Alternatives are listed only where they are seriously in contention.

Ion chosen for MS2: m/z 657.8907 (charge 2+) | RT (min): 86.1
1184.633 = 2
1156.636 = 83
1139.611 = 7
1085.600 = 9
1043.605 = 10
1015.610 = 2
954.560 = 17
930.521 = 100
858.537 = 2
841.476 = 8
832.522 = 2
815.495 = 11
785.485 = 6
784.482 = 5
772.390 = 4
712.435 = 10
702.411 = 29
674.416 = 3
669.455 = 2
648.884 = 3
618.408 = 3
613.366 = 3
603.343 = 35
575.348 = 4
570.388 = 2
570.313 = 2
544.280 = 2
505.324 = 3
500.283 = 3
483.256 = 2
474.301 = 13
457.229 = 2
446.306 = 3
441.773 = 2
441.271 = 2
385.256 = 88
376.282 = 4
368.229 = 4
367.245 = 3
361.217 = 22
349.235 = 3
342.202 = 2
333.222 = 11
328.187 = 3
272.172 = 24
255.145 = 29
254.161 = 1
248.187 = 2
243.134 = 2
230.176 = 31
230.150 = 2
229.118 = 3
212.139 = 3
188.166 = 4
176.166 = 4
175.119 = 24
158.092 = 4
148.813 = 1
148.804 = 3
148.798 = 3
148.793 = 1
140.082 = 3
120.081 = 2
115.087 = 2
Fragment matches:
y1: 175.119
y2: 272.172
y3: 385.256
y4: 500.283
y5: 613.366
y6: 712.435
y7: 841.476
y8: 954.560
b3: 603.343
b4: 702.411
b5: 815.495
b6: 930.521
b7: 1043.605
y1-NH3: 158.092
y2-H2O: 254.161
y2-NH3: 255.145
y3-H2O: 367.245
y3-NH3: 368.229
y4-NH3: 483.256
a3: 575.348
a7: 1015.610
p-H2O^2+: 648.884
EV internal: 229.118
LE internal: 243.134
VLD internal: 328.187
LEV internal: 342.202
VLDI internal: 441.271
EVLD internal: 457.229
Match: [+229.1629]-MLEVLDIPR
Estimated probability: 0.99
Precursor mass error: +6.7 ppm
Explained intensity: 62%
Bond coverage: 8 of 8
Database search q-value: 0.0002
Source protein: Glycerol kinase (glpK, P0A6F4)
Location: 204-212
Residues whose order the peaks leave open: none

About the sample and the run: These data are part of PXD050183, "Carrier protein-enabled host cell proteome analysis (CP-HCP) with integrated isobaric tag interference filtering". Sample species: Escherichia coli. Recorded for this sample: strain: DH5-alpha; material: cell lysate digest; medium: LB broth. Digest: trypsin. Fragmentation by HCD; spectra measured on Orbitrap Fusion.